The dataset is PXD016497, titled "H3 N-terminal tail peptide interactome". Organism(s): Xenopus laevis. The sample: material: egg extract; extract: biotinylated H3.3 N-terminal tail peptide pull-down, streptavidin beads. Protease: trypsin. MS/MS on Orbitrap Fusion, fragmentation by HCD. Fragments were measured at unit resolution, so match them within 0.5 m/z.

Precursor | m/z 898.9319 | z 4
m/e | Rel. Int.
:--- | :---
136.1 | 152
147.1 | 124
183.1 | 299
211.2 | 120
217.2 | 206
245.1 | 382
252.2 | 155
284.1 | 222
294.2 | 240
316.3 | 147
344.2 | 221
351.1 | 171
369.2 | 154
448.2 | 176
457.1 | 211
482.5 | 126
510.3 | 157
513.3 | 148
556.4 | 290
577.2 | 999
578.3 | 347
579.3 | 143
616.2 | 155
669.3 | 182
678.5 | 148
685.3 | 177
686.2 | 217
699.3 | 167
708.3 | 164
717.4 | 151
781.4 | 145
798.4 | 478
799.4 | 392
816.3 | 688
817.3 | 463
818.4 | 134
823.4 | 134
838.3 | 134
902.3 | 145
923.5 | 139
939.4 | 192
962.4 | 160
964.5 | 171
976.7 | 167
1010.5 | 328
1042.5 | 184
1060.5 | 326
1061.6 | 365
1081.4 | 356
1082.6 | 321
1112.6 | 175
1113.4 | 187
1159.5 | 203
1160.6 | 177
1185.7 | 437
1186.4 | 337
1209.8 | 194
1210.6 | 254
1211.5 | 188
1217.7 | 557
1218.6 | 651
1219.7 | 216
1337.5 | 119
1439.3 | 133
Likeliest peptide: IGYNPATVPFVPISGWHGDNM(+15.99)LEASTNMPWFK
Certainty: 95%
Modified residues: oxidation on M21
Formula: C166H238N40O46S2
Calculated mass: 3591.6955 Da
Precursor mass error: +0.8 ppm
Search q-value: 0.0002
Fragment ions:
y4 577.2
b8 816.3
y21²⁺ 1217.7
b8-H2O 798.4
b8 13C 817.3
y9 1081.4
y4 13C 578.3
y8 1010.5
b10 1060.5
y10 1210.6
y2 294.2
b11 1159.5
y10 13C 1211.5
b10-H2O 1042.5
b11 13C 1160.6
b4 448.2
y19²⁺ 1112.6
b7-H2O 699.3
y5 708.3
b6 616.2
immonium Y 136.1
b7 717.4
b3-H2O 316.3
y7 923.5
y1 147.1